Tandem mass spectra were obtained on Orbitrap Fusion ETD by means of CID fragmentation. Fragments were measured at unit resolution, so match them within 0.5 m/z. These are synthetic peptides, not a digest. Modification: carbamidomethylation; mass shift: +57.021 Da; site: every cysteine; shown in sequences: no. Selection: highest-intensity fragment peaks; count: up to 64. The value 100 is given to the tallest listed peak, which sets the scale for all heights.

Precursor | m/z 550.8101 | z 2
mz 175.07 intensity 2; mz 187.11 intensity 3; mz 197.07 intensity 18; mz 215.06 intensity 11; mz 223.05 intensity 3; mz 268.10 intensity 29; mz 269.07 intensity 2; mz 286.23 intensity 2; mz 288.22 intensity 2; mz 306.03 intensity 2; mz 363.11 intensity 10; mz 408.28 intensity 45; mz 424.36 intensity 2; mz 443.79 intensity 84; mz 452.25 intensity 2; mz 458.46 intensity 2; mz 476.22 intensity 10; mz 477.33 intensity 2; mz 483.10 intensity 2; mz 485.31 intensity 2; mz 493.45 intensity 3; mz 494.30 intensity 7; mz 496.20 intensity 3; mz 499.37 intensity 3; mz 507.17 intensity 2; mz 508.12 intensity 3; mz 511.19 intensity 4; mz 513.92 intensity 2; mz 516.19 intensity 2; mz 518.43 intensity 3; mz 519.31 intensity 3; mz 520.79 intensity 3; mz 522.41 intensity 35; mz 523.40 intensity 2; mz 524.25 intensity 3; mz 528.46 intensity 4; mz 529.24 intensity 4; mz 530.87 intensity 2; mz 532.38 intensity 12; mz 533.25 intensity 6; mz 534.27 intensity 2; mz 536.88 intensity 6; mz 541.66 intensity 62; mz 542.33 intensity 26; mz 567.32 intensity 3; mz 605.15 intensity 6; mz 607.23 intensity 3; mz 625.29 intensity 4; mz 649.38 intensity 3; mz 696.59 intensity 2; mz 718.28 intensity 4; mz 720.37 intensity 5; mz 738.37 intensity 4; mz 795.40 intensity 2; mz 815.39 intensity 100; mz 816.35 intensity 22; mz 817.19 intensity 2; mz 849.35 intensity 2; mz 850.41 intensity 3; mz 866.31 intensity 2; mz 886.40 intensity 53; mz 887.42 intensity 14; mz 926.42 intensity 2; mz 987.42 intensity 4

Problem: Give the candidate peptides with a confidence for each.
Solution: LTAPLEIGMR
Conf.: 0.99
Lower-ranked matches: n/a

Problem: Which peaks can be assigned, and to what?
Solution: 175.07 -> y1, 187.11 -> a2, 197.07 -> b2-H2O, 215.06 -> b2, 268.10 -> b3-H2O, 286.23 -> b3, 306.03 -> y2, 363.11 -> y3, 408.28 -> y7²⁺, 443.79 -> y8²⁺, 476.22 -> y4, 477.33 -> y4 iso1, 494.30 -> y9²⁺, 496.20 -> b5, 541.66 -> precursor-H2O²⁺, 605.15 -> y5, 607.23 -> b6-H2O, 625.29 -> b6, 718.28 -> y6, 720.37 -> b7-H2O, 738.37 -> b7, 795.40 -> b8, 815.39 -> y7, 816.35 -> y7 iso1, 886.40 -> y8, 887.42 -> y8 iso1, 926.42 -> b9, 987.42 -> y9

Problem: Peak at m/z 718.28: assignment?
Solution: Peak m/z 718.28 -> y6: the last 6 residues (LEIGMR), charge 1+.

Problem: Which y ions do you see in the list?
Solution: y1, y2, y3, y4, y5, y6, y7, y8 and y9.